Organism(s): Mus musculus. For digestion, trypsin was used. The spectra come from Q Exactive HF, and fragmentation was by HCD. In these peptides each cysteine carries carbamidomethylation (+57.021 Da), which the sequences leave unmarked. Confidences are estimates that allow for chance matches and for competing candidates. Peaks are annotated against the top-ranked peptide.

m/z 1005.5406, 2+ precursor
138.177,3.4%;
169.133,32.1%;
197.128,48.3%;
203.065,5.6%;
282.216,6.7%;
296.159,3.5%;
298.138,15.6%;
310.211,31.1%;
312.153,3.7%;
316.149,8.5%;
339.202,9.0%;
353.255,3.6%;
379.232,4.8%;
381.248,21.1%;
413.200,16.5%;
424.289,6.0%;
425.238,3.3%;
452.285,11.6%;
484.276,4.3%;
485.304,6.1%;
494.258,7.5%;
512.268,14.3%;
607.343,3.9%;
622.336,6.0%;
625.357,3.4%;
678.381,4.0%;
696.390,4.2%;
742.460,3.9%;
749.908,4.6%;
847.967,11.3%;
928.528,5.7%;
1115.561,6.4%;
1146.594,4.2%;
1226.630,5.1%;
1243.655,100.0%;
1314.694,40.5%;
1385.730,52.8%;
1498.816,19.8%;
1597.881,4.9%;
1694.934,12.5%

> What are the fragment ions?
485.304 → y4
742.460 → y6
928.528 → y7
1146.594 → y9
1243.655 → y10
622.336 → y10²⁺
1314.694 → y11
1385.730 → y12
1498.816 → y13
749.908 → y13²⁺
1597.881 → y14
1694.934 → y15
847.967 → y15²⁺
203.065 → b2
316.149 → b3
413.200 → b4
512.268 → b5
625.357 → b6
696.390 → b7
1226.630 → y10-NH3
298.138 → b3-H2O
494.258 → b5-H2O
607.343 → b6-H2O
678.381 → b7-H2O
484.276 → a5
169.133 → internal PV-CO
197.128 → internal PV
310.211 → internal LPV
339.202 → internal PQI
381.248 → internal PVIA
452.285 → internal PVIAA

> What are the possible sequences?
{"DSLPVIAAPSMWTRPQIK": 0.99}

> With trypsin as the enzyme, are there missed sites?
There are none.